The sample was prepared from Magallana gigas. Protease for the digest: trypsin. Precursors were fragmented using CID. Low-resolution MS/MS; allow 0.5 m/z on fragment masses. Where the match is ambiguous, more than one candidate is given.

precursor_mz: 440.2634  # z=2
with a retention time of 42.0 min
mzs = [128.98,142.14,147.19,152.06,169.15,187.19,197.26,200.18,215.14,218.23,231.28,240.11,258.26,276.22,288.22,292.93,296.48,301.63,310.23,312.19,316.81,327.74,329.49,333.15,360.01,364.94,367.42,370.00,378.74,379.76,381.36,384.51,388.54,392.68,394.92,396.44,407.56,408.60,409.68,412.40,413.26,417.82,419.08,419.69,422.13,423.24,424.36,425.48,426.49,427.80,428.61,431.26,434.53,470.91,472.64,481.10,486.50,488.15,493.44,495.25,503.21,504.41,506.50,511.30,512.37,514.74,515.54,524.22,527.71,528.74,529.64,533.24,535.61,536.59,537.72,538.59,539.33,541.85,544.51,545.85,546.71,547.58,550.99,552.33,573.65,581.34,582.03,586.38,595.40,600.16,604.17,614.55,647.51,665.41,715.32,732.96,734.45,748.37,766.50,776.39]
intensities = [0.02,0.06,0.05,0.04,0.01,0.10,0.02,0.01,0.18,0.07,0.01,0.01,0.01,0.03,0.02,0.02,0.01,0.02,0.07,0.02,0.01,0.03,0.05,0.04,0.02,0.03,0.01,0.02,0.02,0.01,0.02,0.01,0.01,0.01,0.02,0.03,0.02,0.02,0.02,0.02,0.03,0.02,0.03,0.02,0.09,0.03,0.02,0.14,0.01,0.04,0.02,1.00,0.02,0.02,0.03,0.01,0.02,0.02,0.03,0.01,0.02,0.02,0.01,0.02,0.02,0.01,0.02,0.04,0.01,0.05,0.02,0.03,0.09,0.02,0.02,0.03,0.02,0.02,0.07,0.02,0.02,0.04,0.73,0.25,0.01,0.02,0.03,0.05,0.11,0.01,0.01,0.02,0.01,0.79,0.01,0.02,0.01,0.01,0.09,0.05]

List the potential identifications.
LTILYEK - 0.85

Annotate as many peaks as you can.
147.19 -> y1 | 187.19 -> a2 | 215.14 -> b2 | 276.22 -> y2 | 310.23 -> b3-H2O | 422.13 -> y3-NH3 | 431.26 -> precursor-H2O++ | 552.33 -> y4 | 586.38 -> b5-H2O | 665.41 -> y5 | 766.50 -> y6

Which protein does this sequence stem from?
NADH dehydrogenase [ubiquinone] 1 alpha subcomplex subunit 5 (A0A8W8L022), residues 26 to 32.

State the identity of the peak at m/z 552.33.
m/z 552.33 = y4; the last 4 residues (LYEK), charge 1+.

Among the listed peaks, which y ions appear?
y1, y2, y4, y5 and y6.

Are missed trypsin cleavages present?
No.